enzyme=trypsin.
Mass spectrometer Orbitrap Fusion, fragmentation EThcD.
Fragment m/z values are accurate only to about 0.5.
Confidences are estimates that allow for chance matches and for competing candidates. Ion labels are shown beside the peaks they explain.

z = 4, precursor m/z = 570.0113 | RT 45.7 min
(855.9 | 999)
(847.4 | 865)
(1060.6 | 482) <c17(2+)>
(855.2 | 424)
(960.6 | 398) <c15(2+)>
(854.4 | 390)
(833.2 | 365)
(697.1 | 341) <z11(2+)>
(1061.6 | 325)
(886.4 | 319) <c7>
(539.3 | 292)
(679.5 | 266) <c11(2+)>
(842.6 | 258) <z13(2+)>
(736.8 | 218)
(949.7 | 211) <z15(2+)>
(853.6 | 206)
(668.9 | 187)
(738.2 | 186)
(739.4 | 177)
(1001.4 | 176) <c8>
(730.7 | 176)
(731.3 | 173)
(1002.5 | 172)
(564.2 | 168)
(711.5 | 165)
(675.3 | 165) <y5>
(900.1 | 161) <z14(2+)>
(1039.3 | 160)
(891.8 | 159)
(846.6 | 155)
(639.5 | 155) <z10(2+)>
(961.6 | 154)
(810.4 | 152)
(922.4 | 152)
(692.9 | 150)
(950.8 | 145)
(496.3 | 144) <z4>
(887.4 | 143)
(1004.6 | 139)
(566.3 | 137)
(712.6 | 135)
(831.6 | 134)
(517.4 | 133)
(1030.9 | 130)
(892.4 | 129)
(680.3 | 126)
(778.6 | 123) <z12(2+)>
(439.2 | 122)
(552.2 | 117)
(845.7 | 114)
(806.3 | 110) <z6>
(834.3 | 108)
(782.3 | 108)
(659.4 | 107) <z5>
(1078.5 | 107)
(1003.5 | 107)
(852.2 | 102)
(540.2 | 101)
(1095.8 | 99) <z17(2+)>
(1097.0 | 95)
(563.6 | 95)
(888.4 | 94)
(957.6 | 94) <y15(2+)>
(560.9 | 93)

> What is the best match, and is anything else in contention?
AEYVDQYDAERDFYHSLR (confidence 0.99)

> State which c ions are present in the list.
c7, c8, c11, c15 and c17.

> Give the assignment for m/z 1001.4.
mz=1001.4; ion=c8; description=the first 8 residues (AEYVDQYD), charge 1+